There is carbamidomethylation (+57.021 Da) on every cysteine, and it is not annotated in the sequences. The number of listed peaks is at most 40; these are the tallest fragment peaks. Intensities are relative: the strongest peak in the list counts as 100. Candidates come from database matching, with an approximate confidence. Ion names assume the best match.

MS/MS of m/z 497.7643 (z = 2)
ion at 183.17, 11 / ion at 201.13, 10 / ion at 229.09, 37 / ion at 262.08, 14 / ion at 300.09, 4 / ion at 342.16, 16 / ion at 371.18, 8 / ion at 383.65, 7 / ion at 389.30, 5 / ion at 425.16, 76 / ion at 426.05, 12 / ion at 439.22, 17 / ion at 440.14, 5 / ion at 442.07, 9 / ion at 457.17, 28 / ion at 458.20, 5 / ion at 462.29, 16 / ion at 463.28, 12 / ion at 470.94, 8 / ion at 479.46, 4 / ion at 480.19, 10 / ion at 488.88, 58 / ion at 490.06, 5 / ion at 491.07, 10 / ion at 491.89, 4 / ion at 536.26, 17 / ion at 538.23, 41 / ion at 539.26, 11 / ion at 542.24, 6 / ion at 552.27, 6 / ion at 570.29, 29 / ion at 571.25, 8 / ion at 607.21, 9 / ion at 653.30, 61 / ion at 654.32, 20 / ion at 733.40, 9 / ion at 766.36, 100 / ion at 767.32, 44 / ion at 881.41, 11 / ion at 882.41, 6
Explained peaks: 262.08 is y2 +SR; 425.16 is y3 +Y; 538.23 is y4 +I; 653.30 is y5 +D; 766.36 is y6 +L; 383.65 is y6^2; 881.41 is y7 +D; 229.09 is b2 +LD; 342.16 is b3 +L; 457.17 is b4 +D; 570.29 is b5 +I; 733.40 is b6 +Y; 439.22 is b4-18; 552.27 is b5-18; 201.13 is a2; 542.24 is a5; 488.88 is p-18^2; 426.05 is y3+i; 440.14 is b4-18+i; 458.20 is b4+i; 539.26 is y4+i; 571.25 is b5+i; 654.32 is y5+i; 767.32 is y6+i; 882.41 is y7+i
Ranked matches:
1. LDLDIYSR (99%)
Elemental formula: C44H71N11O15
Precursor error: +0.9 ppm
Intensity explained: 83%
Bonds covered: 6 of 7
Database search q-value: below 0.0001
Order taken from the database: S7-R8

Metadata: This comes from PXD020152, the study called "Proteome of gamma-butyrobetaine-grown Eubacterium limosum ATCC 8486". The specimen is from Eubacterium limosum. Digestion of the proteins employed trypsin. Measured on Orbitrap Fusion. The fragment scans are low resolution (about ±0.5 m/z).